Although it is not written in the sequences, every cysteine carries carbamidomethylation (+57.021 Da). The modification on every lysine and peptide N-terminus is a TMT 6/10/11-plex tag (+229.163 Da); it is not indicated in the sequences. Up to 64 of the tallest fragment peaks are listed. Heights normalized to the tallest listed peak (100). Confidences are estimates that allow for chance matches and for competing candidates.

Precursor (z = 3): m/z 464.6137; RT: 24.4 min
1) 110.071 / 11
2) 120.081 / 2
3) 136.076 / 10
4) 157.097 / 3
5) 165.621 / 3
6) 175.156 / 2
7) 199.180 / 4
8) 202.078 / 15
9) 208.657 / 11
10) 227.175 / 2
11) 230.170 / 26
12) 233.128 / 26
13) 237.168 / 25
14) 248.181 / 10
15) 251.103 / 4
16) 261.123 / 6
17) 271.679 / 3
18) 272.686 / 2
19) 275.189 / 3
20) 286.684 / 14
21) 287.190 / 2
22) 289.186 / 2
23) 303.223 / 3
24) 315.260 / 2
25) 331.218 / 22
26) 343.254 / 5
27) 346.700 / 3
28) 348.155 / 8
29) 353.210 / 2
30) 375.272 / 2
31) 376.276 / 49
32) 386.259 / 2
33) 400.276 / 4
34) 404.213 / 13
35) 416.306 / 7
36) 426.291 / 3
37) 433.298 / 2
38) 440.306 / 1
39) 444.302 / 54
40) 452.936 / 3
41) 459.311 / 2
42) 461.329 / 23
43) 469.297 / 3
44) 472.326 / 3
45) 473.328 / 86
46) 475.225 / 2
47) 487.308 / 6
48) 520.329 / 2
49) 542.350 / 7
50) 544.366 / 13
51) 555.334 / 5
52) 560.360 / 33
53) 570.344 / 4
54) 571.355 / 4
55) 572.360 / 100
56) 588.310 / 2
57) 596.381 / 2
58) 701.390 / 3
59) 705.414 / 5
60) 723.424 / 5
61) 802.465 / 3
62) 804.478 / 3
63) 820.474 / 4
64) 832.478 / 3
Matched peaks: 136.076: Y immonium, 230.170: whole tag, 233.128: PY-CO internal, 237.168: y2 2+, 251.103: YS internal, 261.123: PY internal, 271.679: y3-H2O 2+, 303.223: a1, 331.218: b1, 348.155: PYS internal, 353.210: y4-H2O 2+, 376.276: y1, 416.306: a2, 426.291: b2-H2O, 444.302: b2, 473.328: y2, 542.350: y3-H2O, 544.366: a3, 555.334: b3-NH3, 560.360: y3, 572.360: b3, 705.414: y4-H2O, 723.424: y4, 802.465: y5-H2O, 804.478: a5, 820.474: y5, 832.478: b5
Best match: TIQPYSPK, probability 0.99
Mods: only the fixed ones
Chemical formula: C59[13C]8H108N12[15N]2O17
Theoretical neutral mass: 1390.8226 Da
Precursor error: -2.4 ppm
Cleavages seen: 7 of 7
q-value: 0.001

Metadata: The sample comes from Chryseobacterium sp. P567. Experimental condition: strain: WX1; material: cells; time: 24 h; medium: doxycycline degradation medium. The digesting enzyme was trypsin. Instrument: Orbitrap Exploris 480, HCD.